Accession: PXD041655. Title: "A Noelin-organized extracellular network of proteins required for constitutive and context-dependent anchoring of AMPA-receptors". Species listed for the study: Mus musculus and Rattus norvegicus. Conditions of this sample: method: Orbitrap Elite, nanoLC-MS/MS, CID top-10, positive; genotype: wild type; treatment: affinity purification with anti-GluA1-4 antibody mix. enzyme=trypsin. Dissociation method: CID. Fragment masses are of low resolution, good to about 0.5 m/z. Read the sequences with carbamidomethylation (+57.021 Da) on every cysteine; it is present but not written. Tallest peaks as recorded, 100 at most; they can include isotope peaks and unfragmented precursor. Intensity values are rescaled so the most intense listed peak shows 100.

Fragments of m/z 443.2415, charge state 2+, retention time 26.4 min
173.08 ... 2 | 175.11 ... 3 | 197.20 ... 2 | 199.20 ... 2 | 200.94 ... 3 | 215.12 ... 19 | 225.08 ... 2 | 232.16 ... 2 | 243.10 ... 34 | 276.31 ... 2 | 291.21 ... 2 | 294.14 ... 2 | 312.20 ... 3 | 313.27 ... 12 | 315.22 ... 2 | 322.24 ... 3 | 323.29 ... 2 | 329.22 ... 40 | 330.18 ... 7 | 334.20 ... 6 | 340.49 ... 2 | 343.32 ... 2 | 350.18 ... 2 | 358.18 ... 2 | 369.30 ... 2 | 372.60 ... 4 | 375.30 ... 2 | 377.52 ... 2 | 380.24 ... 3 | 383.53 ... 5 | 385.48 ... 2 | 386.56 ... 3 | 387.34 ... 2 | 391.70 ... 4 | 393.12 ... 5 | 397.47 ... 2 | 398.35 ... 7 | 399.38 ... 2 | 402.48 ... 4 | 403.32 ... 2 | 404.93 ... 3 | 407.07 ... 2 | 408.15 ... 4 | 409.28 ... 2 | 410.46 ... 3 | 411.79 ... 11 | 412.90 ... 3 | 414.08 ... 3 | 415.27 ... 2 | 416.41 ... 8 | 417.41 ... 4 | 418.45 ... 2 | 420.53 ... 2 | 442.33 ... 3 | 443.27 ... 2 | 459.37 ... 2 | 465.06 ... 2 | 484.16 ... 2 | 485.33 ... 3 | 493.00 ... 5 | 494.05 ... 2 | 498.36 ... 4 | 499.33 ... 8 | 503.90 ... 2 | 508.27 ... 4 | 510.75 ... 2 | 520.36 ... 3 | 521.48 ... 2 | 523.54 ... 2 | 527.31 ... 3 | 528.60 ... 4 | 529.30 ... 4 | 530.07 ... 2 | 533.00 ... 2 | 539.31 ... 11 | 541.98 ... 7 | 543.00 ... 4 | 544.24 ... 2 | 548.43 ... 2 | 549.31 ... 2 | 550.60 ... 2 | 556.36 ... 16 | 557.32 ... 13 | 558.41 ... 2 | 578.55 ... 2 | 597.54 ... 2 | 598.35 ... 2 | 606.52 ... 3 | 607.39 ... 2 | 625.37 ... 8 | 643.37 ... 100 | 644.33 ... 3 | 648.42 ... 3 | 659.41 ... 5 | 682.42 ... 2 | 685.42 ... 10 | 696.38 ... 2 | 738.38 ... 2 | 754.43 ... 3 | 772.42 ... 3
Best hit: LESGGIPGR (prob. 99%)
Modified residues: none
Formula: C37H64N12O13
Calculated monoisotopic mass: 884.4716 Da
Precursor mass error: -3.5 ppm
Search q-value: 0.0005
Peak assignments:
y1+ 175.11
y3+ 329.22
y5+ 499.33
y6+ 556.36
y7+ 643.37
y8+ 772.42
b2+ 243.10
b6+ 557.32
y7-H2O+ 625.37
y7-H2O++ 313.27
y8-H2O+ 754.43
b2-H2O+ 225.08
a2+ or y2-NH3+ 215.12
b6-H2O+ or y6-NH3+ 539.31
b6+ iso1 558.41
y7+ iso1 644.33